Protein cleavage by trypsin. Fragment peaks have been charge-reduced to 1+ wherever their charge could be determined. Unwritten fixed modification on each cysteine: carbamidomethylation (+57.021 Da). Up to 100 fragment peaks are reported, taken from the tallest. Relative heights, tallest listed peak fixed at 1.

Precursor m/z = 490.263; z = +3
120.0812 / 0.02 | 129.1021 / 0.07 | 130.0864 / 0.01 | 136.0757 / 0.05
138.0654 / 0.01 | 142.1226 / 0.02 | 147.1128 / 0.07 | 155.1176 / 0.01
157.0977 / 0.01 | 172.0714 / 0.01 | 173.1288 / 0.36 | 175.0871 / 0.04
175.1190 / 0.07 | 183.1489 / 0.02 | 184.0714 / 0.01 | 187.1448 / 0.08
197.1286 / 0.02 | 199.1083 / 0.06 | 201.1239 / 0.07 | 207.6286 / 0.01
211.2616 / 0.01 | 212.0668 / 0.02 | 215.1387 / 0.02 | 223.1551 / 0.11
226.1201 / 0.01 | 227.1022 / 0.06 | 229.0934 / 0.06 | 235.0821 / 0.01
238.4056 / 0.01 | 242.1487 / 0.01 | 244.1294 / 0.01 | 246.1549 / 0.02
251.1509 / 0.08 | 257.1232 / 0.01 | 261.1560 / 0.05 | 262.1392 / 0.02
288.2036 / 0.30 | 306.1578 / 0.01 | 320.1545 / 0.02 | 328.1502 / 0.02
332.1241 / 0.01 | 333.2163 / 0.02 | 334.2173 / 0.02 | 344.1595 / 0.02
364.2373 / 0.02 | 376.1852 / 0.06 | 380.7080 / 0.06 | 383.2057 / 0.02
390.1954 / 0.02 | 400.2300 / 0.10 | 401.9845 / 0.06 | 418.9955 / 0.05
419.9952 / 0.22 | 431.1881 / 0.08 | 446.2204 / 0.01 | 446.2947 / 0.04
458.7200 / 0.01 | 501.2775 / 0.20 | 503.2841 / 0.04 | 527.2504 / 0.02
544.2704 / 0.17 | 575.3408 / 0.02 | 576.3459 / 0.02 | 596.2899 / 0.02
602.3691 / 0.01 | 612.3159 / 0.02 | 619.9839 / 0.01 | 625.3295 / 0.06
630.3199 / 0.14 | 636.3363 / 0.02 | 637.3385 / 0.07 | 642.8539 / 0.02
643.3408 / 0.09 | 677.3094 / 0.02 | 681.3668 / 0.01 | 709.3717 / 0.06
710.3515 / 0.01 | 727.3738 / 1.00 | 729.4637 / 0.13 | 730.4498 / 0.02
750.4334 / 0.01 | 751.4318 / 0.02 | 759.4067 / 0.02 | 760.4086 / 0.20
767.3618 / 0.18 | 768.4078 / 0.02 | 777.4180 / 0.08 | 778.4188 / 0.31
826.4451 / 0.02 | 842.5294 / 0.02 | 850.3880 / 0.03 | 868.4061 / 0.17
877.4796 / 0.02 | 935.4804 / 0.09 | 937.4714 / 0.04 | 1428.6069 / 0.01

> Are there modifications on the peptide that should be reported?
No modification to report.

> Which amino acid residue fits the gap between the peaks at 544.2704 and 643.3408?
The gap comes to 99.0704. The residue that fits is valine (V), residue mass 99.0684.

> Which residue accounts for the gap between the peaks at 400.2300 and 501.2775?
The difference is 101.0475, which corresponds to threonine (T), residue mass 101.0477.

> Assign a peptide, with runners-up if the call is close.
SSQQLVVPETPQR [almost certain]

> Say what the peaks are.
727.3738 y6, 501.2775 y4, 544.2704 b5, 630.3199 y5, 400.2300 y3, 643.3408 b6, 431.1881 b4, 175.1190 y1, 625.3295 b6-H2O, 527.2504 b5-NH3, 612.3159 y5-H2O, 826.4451 y7, 328.1502 internal PET, 383.2057 y3-NH3, 710.3515 y6-NH3

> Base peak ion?
The signal at m/z 727.3738 corresponds to y6, namely the last 6 residues (PETPQR), charge 1+.

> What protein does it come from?
DNA replication licensing factor MCM4 (LOC118266401, A0A9R0DQ08, Spodoptera frugiperda), residues 25 to 37; the same sequence is also encoded elsewhere (other genes: 2).

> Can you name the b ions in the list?
b4, b5 and b6.

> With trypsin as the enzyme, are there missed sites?
It has none.